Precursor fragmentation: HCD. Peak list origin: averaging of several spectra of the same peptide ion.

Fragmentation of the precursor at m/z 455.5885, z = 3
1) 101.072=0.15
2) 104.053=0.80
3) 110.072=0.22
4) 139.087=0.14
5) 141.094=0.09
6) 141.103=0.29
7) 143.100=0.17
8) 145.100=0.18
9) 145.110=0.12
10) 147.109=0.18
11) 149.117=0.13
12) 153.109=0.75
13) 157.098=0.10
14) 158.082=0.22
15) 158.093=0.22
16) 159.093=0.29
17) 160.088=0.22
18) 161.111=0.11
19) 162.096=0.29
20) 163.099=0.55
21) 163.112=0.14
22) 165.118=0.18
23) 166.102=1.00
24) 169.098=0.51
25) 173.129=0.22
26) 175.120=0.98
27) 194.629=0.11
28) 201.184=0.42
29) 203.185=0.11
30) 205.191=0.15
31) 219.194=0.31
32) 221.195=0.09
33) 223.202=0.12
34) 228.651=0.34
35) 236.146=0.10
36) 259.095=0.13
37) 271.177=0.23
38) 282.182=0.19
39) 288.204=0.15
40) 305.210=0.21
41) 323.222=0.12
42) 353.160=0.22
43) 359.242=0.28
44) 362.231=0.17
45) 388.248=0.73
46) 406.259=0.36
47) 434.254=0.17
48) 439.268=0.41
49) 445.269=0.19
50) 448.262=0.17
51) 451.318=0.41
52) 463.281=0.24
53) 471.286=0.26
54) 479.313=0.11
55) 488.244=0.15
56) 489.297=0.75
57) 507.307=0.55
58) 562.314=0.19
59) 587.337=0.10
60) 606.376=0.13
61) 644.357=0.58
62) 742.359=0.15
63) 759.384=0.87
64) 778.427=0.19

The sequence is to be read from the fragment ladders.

Precursor: m/z 455.5885; charge: 3+; neutral mass: 1363.744 Da.

Start at 19.018 (water plus a proton) and follow the y series from the C-terminus:
y1 175.120: +156.102 = R
y2 288.204: +113.084 = L/I
y3 359.242: +71.038 = A
y5 587.337: +228.095 = possibly D + L/I, or E + V, or M + P, or N + N (order not shown)
y6 644.357: +57.020 = G
y7 759.384: +115.027 = a mass that would fit D
Remainder from the last y ion to MH+: 605.37 = residues left unassigned

b-ion ladder, read starting at the N-terminus, from a single proton (1.007):
b1 406.259: +405.252 = T with the terminal +304.21
b2 507.307: +101.048 = T
b3 606.376: +99.069 = V
b5 778.427: +172.051 = possibly D + G (order not shown)

The steps fix (itraq8)-TTV[115.027 Da]G[228.095 Da]ALR, where a mass stands for residues that they leave open. L is written for L/I.

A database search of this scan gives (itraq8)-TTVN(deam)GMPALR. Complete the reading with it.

Gap 115.027 -> N(deam) (115.027)
Gap 228.095 -> MP (228.093)
Total: 1363.744 Da calculated, 1363.744 Da from the precursor.

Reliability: 99%
Fragment assignments: 104.053: imm M, 158.093: y1-NH3, 175.120: y1, 228.651: y4²⁺, 271.177: y2-NH3, 282.182: int(PAL), 288.204: y2, 305.210: tag ion, 359.242: y3, 406.259: b1, 439.268: y4-NH3, 479.313: a2, 489.297: b2-H2O, 507.307: b2, 587.337: y5, 606.376: b3, 644.357: y6, 742.359: y7-NH3, 759.384: y7, 778.427: b5